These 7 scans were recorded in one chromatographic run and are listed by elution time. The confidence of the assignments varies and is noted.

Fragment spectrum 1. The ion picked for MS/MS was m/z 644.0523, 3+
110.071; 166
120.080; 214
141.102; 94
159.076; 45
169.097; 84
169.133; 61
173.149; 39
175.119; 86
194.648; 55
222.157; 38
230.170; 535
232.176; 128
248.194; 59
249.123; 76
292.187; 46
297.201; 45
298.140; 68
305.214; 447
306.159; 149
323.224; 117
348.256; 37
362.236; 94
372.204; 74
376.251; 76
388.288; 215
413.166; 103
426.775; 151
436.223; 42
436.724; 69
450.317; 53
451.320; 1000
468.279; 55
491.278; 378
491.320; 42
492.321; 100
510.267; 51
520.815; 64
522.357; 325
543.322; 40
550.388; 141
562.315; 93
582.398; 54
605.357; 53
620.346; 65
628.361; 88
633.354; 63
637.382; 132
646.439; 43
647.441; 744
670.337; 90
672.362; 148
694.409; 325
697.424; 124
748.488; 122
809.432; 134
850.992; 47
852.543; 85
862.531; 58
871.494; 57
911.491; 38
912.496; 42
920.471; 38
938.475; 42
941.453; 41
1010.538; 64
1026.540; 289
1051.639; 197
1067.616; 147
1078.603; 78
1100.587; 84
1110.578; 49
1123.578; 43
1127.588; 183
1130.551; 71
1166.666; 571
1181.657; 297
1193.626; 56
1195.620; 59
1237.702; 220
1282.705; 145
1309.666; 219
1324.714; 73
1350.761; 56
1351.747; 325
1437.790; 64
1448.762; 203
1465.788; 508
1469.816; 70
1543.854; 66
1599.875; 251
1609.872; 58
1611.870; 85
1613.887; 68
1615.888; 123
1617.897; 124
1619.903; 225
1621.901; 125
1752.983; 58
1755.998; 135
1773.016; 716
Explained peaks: y1 at 451.320, y2 at 550.388, y3 at 647.441, y4 at 748.488, y5 at 862.531, y7 at 1078.603, y8 at 1193.626, b2 at 852.543, b2^2 at 426.775, b6-H2O^2 at 633.354, cleaved tag at 305.214
Shortlist:
1) (tmtpro)-K(tmtpro)DSENTPVK(tmtpro) | firm, 99%

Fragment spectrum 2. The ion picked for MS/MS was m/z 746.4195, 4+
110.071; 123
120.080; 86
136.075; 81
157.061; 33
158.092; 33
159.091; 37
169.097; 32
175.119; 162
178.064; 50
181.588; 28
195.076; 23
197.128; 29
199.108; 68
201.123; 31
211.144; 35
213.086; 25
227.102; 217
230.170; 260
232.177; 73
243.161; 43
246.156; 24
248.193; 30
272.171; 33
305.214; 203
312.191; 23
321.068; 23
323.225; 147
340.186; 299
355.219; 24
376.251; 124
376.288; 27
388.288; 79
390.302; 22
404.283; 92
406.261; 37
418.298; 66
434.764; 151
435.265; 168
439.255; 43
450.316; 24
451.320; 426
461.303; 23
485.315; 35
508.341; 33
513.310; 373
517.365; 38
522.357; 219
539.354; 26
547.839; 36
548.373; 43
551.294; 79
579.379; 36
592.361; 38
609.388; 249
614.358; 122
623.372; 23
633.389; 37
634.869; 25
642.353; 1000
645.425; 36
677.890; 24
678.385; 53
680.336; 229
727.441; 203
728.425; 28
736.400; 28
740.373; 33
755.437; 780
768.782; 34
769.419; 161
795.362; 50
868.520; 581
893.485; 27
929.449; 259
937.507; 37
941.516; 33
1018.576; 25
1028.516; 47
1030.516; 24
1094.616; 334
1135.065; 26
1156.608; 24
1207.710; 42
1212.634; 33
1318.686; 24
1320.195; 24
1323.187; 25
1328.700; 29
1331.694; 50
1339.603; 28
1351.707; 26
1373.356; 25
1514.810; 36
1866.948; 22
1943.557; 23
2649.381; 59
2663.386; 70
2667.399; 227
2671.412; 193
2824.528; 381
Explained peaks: y1 at 175.119, y4 at 551.294, y5 at 680.336, y6 at 795.362, y10 at 1514.810, b1 at 404.283, b4^2 at 547.839, b6^2 at 634.869, b7^2 at 678.385, y1-NH3 at 158.092, a1 at 376.288, immonium F at 120.080, cleaved tag at 305.214
Shortlist:
1) (tmtpro)-VK(tmtpro)EESSSISSLK(tmtpro)DEFTQR | good, 90%
Further peaks fit a co-eluting peptide: (tmtpro)-AHEILPELVC(cam)C(cam)SAK(tmtpro) [z=3] - y1 at 451.320, b2 at 513.310, y2 at 522.357, y3 at 609.388, b3 at 642.353, b4 at 755.437, y4 at 769.419, b5 at 868.520, y5 at 929.449, y6 at 1028.516, b7 at 1094.616

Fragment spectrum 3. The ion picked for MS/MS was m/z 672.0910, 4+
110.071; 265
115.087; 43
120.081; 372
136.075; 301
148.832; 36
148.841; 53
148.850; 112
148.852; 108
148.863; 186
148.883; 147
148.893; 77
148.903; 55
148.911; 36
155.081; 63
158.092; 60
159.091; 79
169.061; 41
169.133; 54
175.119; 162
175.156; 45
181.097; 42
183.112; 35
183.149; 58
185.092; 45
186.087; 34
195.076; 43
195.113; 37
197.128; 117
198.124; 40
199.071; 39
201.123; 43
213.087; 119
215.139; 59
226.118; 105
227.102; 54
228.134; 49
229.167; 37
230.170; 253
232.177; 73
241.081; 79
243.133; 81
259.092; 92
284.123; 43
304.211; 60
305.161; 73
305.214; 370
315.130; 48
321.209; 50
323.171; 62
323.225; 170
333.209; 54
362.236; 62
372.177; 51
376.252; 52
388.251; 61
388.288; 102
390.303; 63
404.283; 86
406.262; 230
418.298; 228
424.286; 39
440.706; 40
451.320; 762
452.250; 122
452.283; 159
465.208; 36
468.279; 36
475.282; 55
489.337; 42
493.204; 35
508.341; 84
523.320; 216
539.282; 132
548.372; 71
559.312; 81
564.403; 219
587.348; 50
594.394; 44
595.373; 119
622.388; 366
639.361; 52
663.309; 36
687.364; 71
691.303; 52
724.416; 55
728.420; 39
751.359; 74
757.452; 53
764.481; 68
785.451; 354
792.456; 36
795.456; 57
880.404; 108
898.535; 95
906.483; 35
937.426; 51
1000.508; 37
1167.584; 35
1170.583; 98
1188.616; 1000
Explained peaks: y1 at 451.320, y2 at 564.403, y4 at 764.481, b1 at 452.250, b2 at 539.282, b4 at 751.359, b5 at 880.404, b6 at 937.426, b2-CH4SO at 475.282, b4-CH4SO at 687.364, cleaved tag at 305.214
Shortlist:
1) (tmtpro)-M(ox)SPDEGQEELEEVQAELK(tmtpro) | good, 90%

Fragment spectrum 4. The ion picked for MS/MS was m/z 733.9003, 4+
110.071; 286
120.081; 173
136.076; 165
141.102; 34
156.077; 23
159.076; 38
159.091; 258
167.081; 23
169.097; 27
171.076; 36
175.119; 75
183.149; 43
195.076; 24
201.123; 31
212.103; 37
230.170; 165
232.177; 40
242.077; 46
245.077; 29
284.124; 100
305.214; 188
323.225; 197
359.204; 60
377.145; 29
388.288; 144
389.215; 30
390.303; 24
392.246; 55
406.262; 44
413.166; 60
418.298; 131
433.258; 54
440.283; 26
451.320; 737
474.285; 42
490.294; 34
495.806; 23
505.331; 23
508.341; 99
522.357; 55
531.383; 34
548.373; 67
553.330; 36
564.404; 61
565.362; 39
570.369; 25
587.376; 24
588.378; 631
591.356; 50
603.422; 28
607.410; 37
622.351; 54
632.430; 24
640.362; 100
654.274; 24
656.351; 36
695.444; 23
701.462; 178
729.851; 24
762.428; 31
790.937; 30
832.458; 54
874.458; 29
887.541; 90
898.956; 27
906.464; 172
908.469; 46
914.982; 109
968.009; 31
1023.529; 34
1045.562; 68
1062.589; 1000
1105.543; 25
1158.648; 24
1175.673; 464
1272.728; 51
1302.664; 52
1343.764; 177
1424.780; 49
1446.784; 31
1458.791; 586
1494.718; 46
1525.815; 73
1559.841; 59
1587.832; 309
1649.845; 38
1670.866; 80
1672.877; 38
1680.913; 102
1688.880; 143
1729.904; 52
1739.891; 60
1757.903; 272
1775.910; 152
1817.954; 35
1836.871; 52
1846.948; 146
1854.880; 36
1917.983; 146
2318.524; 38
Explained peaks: y1 at 451.320, y2 at 588.378, y3 at 701.462, y4 at 887.541, y13 at 1757.903, b5^2 at 474.285, b6 at 1062.589, b7 at 1175.673, b8 at 1272.728, b9 at 1343.764, b10 at 1458.791, b11 at 1587.832, b12 at 1688.880, b13 at 1775.910, b14 at 1846.948, b15 at 1917.983, b16^2 at 1023.529, y2-H2O at 570.369, y13-H2O at 1739.891, b2-NH3 at 591.356, b6-NH3 at 1045.562, b7-NH3 at 1158.648, b12-H2O at 1670.866, a11 at 1559.841, internal PA-CO at 141.102, internal SA at 159.076, internal PA at 169.097, internal ED at 245.077, internal PAD at 284.124, internal PADE at 413.166, immonium H at 110.071, immonium F at 120.081, immonium W at 159.091, cleaved tag at 305.214
Shortlist:
1) (tmtpro)-RFPLEDIPADETSAAQWLHK(tmtpro) | firm, 99%

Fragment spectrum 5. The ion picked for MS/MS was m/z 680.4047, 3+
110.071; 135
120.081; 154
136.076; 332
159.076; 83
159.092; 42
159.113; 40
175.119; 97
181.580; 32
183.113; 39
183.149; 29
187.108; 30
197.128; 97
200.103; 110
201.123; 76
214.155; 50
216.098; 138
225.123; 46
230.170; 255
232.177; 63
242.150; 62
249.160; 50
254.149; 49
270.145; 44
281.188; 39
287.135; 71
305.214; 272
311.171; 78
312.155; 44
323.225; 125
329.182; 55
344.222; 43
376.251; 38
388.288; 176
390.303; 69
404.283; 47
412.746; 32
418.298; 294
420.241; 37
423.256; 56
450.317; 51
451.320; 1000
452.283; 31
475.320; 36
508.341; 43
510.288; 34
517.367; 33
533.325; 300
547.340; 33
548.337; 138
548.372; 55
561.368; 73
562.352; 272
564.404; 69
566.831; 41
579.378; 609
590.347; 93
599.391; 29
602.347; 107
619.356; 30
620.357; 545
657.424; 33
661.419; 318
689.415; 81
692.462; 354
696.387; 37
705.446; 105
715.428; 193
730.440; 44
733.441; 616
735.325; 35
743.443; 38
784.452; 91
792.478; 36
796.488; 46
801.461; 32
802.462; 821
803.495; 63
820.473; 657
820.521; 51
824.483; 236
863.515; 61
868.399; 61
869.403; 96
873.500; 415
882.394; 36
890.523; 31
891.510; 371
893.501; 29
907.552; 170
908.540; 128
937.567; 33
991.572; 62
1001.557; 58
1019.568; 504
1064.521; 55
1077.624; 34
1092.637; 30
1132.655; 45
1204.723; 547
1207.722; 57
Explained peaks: y1 at 451.320, y2 at 579.378, y3 at 692.462, y4 at 820.521, y5 at 907.552, b1 at 418.298, b2 at 533.325, b3 at 620.357, b4 at 733.441, b5 at 820.473, b6 at 891.510, b7 at 1019.568, b8 at 1132.655, y2-H2O at 561.368, y2-NH3 at 562.352, y4-NH3 at 803.495, y5-NH3 at 890.523, b3-H2O at 602.347, b4-H2O at 715.428, b5-H2O at 802.462, b6-H2O at 873.500, b7-H2O at 1001.557, a1 at 390.303, a4 at 705.446, a5 at 792.478, a6 at 863.515, a7 at 991.572, internal SA at 159.076, internal SL-H2O at 183.113, internal AQ at 200.103, internal SL at 201.123, internal QL-CO at 214.155, internal SQ at 216.098, internal QL at 242.150, internal SAQ at 287.135, internal QLS-H2O at 311.171, internal QLS at 329.182, cleaved tag at 305.214
Shortlist:
1) (tmtpro)-IDSLSAQLSQLQK(tmtpro) | firm, 99%

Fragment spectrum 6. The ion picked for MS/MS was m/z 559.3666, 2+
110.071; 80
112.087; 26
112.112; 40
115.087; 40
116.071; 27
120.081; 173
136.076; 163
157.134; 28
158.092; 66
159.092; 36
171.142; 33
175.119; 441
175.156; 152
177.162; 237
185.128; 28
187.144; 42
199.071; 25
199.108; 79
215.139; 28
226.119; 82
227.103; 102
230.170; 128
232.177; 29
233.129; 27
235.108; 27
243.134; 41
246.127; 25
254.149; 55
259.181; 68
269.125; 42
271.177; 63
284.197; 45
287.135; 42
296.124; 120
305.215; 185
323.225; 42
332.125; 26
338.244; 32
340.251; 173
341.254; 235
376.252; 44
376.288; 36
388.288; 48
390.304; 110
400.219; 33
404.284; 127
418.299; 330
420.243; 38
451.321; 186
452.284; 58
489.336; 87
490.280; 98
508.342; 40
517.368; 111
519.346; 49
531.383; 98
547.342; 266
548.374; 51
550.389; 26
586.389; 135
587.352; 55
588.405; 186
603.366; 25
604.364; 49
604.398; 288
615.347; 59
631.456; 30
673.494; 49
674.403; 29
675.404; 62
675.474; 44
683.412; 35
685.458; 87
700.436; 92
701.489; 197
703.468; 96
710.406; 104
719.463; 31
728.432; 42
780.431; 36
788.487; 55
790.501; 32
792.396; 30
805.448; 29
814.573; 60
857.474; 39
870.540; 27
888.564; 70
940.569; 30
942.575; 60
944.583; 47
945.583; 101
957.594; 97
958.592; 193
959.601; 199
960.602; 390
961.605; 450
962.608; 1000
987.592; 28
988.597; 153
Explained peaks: y1 at 175.119, y5 at 587.352, y6 at 700.436, b1 at 418.299, b2 at 531.383, b3 at 588.405, b4 at 701.489, b5 at 814.573, y1-NH3 at 158.092, y2-NH3 at 287.135, y3-NH3 at 400.219, y6-NH3 at 683.412, a1 at 390.304, a4 at 673.494, immonium R-NH3 at 112.087, cleaved tag at 305.215
Shortlist:
1) (tmtpro)-LLGLLER | tentative, 50%
2) (tmtpro)-ILGLLER | tentative, 50%

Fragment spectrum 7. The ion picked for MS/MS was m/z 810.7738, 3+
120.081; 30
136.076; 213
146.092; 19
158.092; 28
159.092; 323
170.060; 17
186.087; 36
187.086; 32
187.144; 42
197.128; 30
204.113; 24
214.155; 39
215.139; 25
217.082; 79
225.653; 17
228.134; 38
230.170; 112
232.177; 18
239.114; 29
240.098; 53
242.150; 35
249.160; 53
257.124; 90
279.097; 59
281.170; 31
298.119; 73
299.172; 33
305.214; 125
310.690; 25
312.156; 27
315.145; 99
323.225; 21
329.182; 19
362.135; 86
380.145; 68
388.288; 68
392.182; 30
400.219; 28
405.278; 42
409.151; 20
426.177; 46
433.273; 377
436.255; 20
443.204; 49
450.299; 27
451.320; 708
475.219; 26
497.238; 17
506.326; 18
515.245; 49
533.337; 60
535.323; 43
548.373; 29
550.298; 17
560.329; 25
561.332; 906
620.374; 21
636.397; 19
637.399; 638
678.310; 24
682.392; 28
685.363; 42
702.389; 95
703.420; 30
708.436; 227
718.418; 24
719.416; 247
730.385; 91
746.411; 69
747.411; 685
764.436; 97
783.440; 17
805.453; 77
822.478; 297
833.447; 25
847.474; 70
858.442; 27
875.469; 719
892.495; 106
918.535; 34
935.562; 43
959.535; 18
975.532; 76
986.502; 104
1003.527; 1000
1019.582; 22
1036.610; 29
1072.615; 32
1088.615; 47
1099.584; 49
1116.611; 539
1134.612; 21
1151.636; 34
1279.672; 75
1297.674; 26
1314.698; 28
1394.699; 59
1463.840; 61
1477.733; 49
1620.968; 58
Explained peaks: y1 at 451.320, y2 at 637.399, y3 at 708.436, y4 at 822.478, y5 at 935.562, y6 at 1036.610, y7 at 1151.636, y8 at 1314.698, b1 at 433.273, b2 at 561.332, b3 at 747.411, b4 at 875.469, b5 at 1003.527, b6 at 1116.611, b7 at 1279.672, b8 at 1394.699, y2-NH3 at 620.374, y2-NH3^2 at 310.690, y4-NH3 at 805.453, y5-NH3 at 918.535, y6-NH3 at 1019.582, y7-NH3 at 1134.612, y8-NH3 at 1297.674, y11-H2O^2 at 833.447, b3-NH3 at 730.385, b4-NH3 at 858.442, b5-NH3 at 986.502, b6-NH3 at 1099.584, b9-H2O at 1477.733, a1 at 405.278, a2 at 533.337, a3 at 719.416, a4 at 847.474, a5 at 975.532, a6 at 1088.615, internal NA-CO at 158.092, internal NA at 186.087, internal TL-CO at 187.144, internal TL-H2O at 197.128, internal QL-CO at 214.155, internal TL at 215.139, internal DT at 217.082, internal LN at 228.134, internal QL at 242.150, internal QQ at 257.124, internal YD at 279.097, internal LNA at 299.172, internal QW at 315.145, internal TLN at 329.182, internal YDT-H2O at 362.135, internal YDT at 380.145, internal LYD at 392.182, internal TLNA at 400.219, internal QWQ at 443.204, immonium Y at 136.076, immonium W at 159.092, cleaved tag at 305.214
Shortlist:
1) (tmtpro)-QQWQQLYDTLNAWK(tmtpro) | firm, 99%

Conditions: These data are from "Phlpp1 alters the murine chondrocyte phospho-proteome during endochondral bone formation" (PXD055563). The specimen is from Mus musculus. Sample conditions: material: chondrocytes; extract: total protein (unenriched); fraction: 07. Proteolysis was carried out with trypsin. The mass spectrometer was Orbitrap Fusion Lumos.